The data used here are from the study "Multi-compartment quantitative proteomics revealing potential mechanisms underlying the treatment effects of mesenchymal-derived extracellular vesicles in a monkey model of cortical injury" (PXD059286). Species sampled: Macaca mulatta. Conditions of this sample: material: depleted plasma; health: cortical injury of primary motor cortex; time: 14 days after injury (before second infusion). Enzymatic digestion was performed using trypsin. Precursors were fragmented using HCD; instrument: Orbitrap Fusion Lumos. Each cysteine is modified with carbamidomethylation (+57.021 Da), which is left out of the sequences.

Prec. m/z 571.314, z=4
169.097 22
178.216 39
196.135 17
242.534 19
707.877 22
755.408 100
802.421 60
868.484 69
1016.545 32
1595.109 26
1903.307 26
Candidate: LQRIEDLPAMVTLGNSFLHK
Est. probability: 60%
Other contenders: -
Peak assignments:
802.42 → y_7
1016.55 → y_9 +TL
707.88 → y_13++
755.41 → b_6
868.48 → b_7 +L
169.10 → internal PA